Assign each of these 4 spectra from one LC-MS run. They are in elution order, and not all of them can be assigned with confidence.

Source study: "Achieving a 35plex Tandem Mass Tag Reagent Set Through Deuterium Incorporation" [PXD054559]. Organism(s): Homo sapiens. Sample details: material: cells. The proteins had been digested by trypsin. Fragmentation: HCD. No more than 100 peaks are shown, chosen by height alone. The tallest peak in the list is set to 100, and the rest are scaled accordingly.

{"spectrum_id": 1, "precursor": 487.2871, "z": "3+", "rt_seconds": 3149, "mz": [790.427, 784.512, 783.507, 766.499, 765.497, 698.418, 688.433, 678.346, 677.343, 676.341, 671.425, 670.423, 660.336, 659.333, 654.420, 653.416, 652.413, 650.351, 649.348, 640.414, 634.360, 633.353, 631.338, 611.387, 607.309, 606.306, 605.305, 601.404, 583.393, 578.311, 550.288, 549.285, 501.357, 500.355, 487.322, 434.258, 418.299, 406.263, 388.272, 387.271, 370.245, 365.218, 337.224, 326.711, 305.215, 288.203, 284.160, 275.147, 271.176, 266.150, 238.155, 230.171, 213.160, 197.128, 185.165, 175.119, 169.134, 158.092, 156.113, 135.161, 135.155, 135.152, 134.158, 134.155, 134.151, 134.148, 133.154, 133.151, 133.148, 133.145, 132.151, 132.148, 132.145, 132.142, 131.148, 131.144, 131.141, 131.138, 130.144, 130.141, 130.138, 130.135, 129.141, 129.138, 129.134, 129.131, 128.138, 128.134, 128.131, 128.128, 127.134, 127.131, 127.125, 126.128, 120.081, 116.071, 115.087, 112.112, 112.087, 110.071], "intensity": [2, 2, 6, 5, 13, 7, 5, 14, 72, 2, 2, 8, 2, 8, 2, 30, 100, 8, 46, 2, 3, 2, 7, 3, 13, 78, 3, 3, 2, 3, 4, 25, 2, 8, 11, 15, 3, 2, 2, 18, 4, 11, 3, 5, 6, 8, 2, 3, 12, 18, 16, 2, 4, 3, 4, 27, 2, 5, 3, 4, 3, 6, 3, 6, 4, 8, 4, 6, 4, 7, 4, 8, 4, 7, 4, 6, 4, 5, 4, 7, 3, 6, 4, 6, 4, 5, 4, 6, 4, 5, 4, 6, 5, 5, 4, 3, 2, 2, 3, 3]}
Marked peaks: 112.09 is R-NH3 immonium, 126.13 is reporter, 127.13 is reporter, 127.13 is reporter, 127.13 is reporter, 128.13 is reporter, 128.13 is reporter, 128.13 is reporter, 128.14 is reporter, 129.13 is reporter, 129.13 is reporter, 129.14 is reporter, 129.14 is reporter, 130.14 is reporter, 130.14 is reporter, 130.14 is reporter, 130.14 is reporter, 131.14 is reporter, 131.14 is reporter, 131.14 is reporter, 131.15 is reporter, 132.14 is reporter, 132.15 is reporter, 132.15 is reporter, 132.15 is reporter, 133.15 is reporter, 133.15 is reporter, 133.15 is reporter, 133.15 is reporter, 134.15 is reporter, 134.15 is reporter, 134.16 is reporter, 134.16 is reporter, 135.15 is reporter, 135.16 is reporter, 135.16 is reporter, 158.09 is y1-NH3, 169.13 is int. T(-h2o)I-CO, 175.12 is y1, 185.17 is int. IV-CO, 197.13 is int. T(-h2o)I, 213.16 is int. IV, 266.15 is int. IST(-h2o)-H2O, 271.18 is y2-NH3, 284.16 is int. IST(-h2o), 288.20 is y2, 305.22 is tag ion, 326.71 is y6-H2O++, 370.25 is y3-NH3, 387.27 is y3, 388.27 is y3 13C, 406.26 is a1, 434.26 is b1, 500.36 is y4, 501.36 is y4 13C, 549.29 is b2, 550.29 is b2 13C, 578.31 is a3, 583.39 is y5, 606.31 is b3, 607.31 is b3 13C, 649.35 is a4, 650.35 is a4 13C, 652.41 is y6-H2O, 653.42 is y6-H2O 13C, 654.42 is y6-H2O 13C2, 659.33 is b4-H2O, 660.34 is b4-H2O 13C, 670.42 is y6, 671.43 is y6 13C, 677.34 is b4, 678.35 is b4 13C, 765.50 is y7-H2O, 766.50 is y7-H2O 13C, 783.51 is y7, 784.51 is y7 13C, 790.43 is b5
Peptide: (tmtpro)-EDGAIST(-h2o)IVLR
Reliability: 0.60
Not ruled out: (tmtpro)-EDGAIS(-h2o)TIVLR (0.30)
Organism: Homo sapiens

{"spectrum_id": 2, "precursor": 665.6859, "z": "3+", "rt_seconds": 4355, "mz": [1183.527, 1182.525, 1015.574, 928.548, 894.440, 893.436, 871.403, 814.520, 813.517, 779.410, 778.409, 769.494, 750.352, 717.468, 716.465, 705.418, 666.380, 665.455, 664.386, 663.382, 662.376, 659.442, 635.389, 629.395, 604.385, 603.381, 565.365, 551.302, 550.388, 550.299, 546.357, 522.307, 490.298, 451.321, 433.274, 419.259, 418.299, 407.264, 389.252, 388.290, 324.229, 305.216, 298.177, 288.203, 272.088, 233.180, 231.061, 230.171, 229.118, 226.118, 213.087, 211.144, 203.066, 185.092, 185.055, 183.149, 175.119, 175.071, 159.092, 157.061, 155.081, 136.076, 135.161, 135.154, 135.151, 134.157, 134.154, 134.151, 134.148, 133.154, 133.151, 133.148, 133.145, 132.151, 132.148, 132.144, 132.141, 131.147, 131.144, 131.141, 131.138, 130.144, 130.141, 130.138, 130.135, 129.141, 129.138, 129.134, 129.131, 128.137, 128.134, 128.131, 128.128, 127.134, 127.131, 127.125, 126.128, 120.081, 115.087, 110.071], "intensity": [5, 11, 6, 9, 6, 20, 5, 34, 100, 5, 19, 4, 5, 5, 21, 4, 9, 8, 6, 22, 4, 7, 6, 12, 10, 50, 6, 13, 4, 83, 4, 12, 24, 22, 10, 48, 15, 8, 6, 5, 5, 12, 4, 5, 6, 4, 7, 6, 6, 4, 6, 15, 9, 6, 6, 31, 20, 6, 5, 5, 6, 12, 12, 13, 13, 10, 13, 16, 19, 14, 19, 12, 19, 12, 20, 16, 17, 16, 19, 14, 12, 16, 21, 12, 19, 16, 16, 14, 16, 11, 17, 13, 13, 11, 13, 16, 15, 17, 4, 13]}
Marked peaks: 126.13 is reporter, 127.13 is reporter, 127.13 is reporter, 127.13 is reporter, 128.13 is reporter, 128.13 is reporter, 128.13 is reporter, 128.14 is reporter, 129.13 is reporter, 129.13 is reporter, 129.14 is reporter, 129.14 is reporter, 130.14 is reporter, 130.14 is reporter, 130.14 is reporter, 130.14 is reporter, 131.14 is reporter, 131.14 is reporter, 131.14 is reporter, 131.15 is reporter, 132.14 is reporter, 132.14 is reporter, 132.15 is reporter, 132.15 is reporter, 133.15 is reporter, 133.15 is reporter, 133.15 is reporter, 133.15 is reporter, 134.15 is reporter, 134.15 is reporter, 134.15 is reporter, 134.16 is reporter, 135.15 is reporter, 135.15 is reporter, 135.16 is reporter, 157.06 is int. SS-H2O, 175.07 is int. SS, 175.12 is y1, 183.15 is int. PI-CO, 185.06 is int. DS-H2O, 185.09 is int. DP-CO, 203.07 is int. DS, 211.14 is int. PI, 213.09 is int. DP, 229.12 is int. LD, 231.06 is int. DD, 288.20 is y2, 305.22 is tag ion, 324.23 is int. PIL, 389.25 is y3, 407.26 is y7++, 419.26 is b1, 490.30 is y4, 522.31 is a2, 550.30 is b2, 551.30 is b2 13C, 603.38 is y5, 604.39 is y5 13C, 635.39 is a3, 663.38 is b3, 664.39 is b3 13C, 716.47 is y6, 717.47 is y6 13C, 778.41 is b4, 779.41 is b4 13C, 813.52 is y7, 814.52 is y7 13C, 893.44 is b5, 894.44 is b5 13C, 928.55 is y8, 1015.57 is y9, 1182.53 is b8, 1183.53 is b8 13C
Peptide: (tmtpro)-NMLDDSSDPILTTIR
Reliability: 0.99
Organism: Homo sapiens

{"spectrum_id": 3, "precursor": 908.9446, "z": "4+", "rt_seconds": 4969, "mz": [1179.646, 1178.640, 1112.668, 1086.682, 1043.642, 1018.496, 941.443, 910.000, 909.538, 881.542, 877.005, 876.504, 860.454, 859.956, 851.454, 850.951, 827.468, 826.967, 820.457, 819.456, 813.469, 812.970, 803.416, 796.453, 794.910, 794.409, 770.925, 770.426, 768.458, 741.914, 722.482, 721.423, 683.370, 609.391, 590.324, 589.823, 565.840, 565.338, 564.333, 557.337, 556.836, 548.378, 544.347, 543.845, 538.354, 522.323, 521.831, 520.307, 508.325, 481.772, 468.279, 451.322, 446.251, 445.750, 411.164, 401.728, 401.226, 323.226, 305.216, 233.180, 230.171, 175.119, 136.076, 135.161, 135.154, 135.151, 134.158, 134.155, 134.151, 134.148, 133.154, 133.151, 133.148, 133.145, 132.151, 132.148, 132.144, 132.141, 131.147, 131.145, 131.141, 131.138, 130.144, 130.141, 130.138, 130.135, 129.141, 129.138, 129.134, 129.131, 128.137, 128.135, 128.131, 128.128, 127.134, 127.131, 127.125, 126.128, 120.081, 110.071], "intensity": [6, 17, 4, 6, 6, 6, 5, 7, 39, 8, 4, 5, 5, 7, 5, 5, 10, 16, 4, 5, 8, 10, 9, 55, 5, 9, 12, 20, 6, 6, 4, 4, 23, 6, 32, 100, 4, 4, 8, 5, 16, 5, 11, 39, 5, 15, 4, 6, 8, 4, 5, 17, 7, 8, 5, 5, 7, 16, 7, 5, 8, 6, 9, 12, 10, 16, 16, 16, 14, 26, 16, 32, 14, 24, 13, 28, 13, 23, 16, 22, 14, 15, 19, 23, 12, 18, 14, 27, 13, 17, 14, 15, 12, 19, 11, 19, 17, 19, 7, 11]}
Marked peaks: 110.07 is H immonium, 126.13 is reporter, 127.13 is reporter, 127.13 is reporter, 127.13 is reporter, 128.13 is reporter, 128.13 is reporter, 128.14 is reporter, 128.14 is reporter, 129.13 is reporter, 129.13 is reporter, 129.14 is reporter, 129.14 is reporter, 130.14 is reporter, 130.14 is reporter, 130.14 is reporter, 130.14 is reporter, 131.14 is reporter, 131.14 is reporter, 131.15 is reporter, 131.15 is reporter, 132.14 is reporter, 132.14 is reporter, 132.15 is reporter, 132.15 is reporter, 133.15 is reporter, 133.15 is reporter, 133.15 is reporter, 133.15 is reporter, 134.15 is reporter, 134.15 is reporter, 134.16 is reporter, 134.16 is reporter, 135.15 is reporter, 135.15 is reporter, 135.16 is reporter, 175.12 is y1, 305.22 is tag ion, 564.33 is b3, 565.34 is b3 13C, 819.46 is b6, 820.46 is b6 13C, 941.44 is y19++
Peptide: (tmtpro)-STAPSAAASASASAAASSPAGGGAEALELLEHCGVCR
Reliability: 0.80

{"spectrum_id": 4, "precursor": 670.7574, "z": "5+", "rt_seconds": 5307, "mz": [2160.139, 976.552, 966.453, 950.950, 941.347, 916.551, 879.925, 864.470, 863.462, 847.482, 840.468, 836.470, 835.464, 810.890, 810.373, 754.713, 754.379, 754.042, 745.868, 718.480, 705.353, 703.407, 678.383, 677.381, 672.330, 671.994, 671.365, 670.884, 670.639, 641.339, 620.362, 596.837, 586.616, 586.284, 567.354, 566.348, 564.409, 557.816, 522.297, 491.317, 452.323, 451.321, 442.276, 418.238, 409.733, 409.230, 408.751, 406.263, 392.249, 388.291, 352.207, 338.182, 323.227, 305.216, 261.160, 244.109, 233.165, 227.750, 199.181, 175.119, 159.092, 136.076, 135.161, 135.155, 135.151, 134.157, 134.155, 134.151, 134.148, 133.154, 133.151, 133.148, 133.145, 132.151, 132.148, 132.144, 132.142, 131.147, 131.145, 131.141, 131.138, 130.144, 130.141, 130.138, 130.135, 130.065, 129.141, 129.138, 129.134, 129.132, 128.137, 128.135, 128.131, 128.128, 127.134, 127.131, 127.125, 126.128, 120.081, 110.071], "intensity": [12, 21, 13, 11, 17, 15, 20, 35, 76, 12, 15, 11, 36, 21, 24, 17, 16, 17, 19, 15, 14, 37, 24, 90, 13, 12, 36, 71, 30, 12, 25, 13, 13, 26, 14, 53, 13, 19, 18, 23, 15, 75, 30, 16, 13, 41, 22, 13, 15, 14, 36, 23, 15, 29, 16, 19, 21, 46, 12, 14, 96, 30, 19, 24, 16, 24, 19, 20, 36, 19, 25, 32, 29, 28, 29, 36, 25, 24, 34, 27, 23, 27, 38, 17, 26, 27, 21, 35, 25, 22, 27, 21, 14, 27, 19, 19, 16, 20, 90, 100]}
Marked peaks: 110.07 is H immonium, 120.08 is F immonium, 126.13 is reporter, 127.13 is reporter, 127.13 is reporter, 127.13 is reporter, 128.13 is reporter, 128.13 is reporter, 128.14 is reporter, 128.14 is reporter, 129.13 is reporter, 129.13 is reporter, 129.14 is reporter, 129.14 is reporter, 130.14 is reporter, 130.14 is reporter, 130.14 is reporter, 130.14 is reporter, 131.14 is reporter, 131.14 is reporter, 131.15 is reporter, 131.15 is reporter, 132.14 is reporter, 132.14 is reporter, 132.15 is reporter, 132.15 is reporter, 133.15 is reporter, 133.15 is reporter, 133.15 is reporter, 133.15 is reporter, 134.15 is reporter, 134.15 is reporter, 134.16 is reporter, 134.16 is reporter, 135.15 is reporter, 135.16 is reporter, 135.16 is reporter, 159.09 is W immonium, 233.17 is int. LF-CO, 244.11 is int. GW, 261.16 is int. LF, 305.22 is tag ion, 352.21 is y3++, 392.25 is b1, 408.75 is y4++, 451.32 is y1, 452.32 is y1 13C, 491.32 is b2, 566.35 is y2, 567.35 is y2 13C, 586.28 is y12+++, 586.62 is y12+++ 13C, 620.36 is b3, 677.38 is b4, 678.38 is b4 13C, 703.41 is y3, 745.87 is y10++, 754.04 is y17+++, 754.38 is y17+++ 13C, 754.71 is y17+++ 13C2, 835.46 is a5, 836.47 is a5 13C, 863.46 is b5, 864.47 is b5 13C, 976.55 is b6, 2160.14 is b17
Peptide: (tmtpro)-SVEGWILFVTGVHEEATEEDIHDK(tmtpro) via the M+1 peak
Reliability: 0.90
Organism: Homo sapiens